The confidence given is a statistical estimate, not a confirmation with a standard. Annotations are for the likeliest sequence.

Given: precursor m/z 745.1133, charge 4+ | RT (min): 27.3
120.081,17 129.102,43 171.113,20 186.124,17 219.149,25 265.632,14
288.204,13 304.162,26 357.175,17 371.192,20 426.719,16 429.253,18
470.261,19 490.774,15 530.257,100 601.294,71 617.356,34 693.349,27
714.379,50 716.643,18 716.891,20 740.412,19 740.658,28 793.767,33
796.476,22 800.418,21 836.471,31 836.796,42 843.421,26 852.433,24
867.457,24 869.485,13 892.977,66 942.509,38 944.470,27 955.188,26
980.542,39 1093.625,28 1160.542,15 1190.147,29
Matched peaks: {"120.08": "imm F", "219.15": "a(2)", "288.20": "y(2)", "426.72": "y(7)^2+", "601.29": "y(5)-NH3", "852.43": "y(7)"}
Top candidate: FVPKGGPDGGDGGDGGSVILEVDPHTNDLR
Confidence in the match: tentative, 60%
Other possibilities: another sequence or form - tentative, 40%
Observed mass: 2976.424 Da
Probable second peptide in the scan: IGAEVKPGDILVGKITPKSETELAPEER, 4+, precursor 744.91. Ions: b(2) 171.11, y(2) 304.16, b(4) 371.19, b(5) 470.26, y(4) 530.26, y(6) 714.38, y(7) 843.42, b(9) 867.46, y(8) 944.47, b(10) 980.54, b(11) 1093.63, y(10) 1160.54

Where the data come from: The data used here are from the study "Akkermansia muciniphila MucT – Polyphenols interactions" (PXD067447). Origin (species): Akkermansia muciniphila ATCC BAA-835. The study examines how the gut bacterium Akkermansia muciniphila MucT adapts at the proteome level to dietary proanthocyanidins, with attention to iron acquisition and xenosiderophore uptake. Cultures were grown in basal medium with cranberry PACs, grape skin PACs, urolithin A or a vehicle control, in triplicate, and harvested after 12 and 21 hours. Sample conditions: strain: MucT (ATCC BAA-835); material: cells; medium: basal medium; treatment: vehicle control; time: 21 h. The digestion used trypsin. Which instrument and fragmentation? Orbitrap Exploris 480 and HCD.